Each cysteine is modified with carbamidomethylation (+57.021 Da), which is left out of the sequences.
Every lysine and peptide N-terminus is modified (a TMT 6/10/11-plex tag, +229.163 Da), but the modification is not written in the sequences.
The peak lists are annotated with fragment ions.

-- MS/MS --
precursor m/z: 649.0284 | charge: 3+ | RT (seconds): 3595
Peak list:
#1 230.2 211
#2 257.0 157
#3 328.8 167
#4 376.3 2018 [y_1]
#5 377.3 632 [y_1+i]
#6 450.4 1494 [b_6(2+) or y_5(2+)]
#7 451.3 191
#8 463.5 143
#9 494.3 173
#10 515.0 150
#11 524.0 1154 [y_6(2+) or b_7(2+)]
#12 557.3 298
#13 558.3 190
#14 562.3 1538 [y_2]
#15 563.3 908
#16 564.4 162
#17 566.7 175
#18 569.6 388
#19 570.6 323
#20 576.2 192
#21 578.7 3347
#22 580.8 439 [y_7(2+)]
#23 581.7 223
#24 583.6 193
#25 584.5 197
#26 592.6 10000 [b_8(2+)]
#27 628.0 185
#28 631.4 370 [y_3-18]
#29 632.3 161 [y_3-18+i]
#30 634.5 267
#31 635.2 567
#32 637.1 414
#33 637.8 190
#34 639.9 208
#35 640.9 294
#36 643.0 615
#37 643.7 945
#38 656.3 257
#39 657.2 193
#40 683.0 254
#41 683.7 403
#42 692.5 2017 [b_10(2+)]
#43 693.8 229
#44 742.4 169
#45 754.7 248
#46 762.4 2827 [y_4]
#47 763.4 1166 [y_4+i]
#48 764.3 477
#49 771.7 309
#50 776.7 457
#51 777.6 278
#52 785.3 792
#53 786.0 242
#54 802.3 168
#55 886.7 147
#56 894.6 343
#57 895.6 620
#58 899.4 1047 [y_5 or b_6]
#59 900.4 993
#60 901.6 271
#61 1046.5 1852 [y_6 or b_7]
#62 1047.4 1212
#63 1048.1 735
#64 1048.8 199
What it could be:
* N[Deamidated]VNVQNFHISWK | outside chance
* NVN[Deamidated]VQNFHISWK | outside chance
* NVNVQ[Deamidated]NFHISWK | outside chance
* NVNVQN[Deamidated]FHISWK | outside chance
The doubt is over which residue is modified.
Taxon: Homo sapiens | Neutral mass: 1944.063 Da

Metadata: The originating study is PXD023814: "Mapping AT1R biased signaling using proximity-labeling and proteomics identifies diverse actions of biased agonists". The specimen is from Homo sapiens. Sample details: material: cells (streptavidin-enriched proximity-labeled proteins); genotype: doxycycline-inducible AT1R-APEX overexpression; extract: biotin-streptavidin enrichment; method: TMT multiplexed labeling, Orbitrap. The proteins were cleaved with trypsin. Fragmentation method: CID. The fragment scans are low resolution (about ±0.5 m/z).